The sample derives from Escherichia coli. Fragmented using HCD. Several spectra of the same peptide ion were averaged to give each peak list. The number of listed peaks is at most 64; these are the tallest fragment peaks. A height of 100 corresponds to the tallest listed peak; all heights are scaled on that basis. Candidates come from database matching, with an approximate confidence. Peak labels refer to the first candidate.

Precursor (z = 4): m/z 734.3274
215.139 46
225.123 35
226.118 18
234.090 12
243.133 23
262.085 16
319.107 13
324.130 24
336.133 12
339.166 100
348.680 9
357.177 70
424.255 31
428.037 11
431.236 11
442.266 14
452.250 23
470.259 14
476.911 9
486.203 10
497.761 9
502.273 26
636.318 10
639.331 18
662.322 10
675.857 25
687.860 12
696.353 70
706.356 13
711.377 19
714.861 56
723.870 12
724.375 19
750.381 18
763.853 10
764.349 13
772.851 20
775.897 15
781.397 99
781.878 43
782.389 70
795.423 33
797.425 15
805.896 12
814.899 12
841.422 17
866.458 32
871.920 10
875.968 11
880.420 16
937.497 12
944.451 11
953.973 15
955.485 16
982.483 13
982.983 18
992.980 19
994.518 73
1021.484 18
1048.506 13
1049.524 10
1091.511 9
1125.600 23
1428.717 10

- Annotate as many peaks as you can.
  339.166 b3-H2O | 994.518 y10 | 357.177 b3 | 696.353 y6 | 215.139 a2 | 225.123 b2-H2O | 795.423 y7 | 866.458 y8 | 502.273 y4 | 675.857 y13 2+ | 452.250 b4-H2O | 243.133 b2 | 711.377 y14 2+ | 226.118 PGA internal | 639.331 y5 | 982.983 y20 2+ M+1 | 841.422 y16 2+ | 953.973 y19 2+ | 775.897 y15 2+ | 470.259 b4 | 442.266 a4 | 982.483 y20 2+ | 937.497 y9 | 431.236 y3 | 486.203 PGAME internal | 636.318 y19 3+ | 497.761 y10 2+ | 348.680 y6 2+

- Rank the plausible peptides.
    ELNIC[+57.0215]T[+79.9663]GCGPGAMEAPMKGAAVGHAQQR, 99%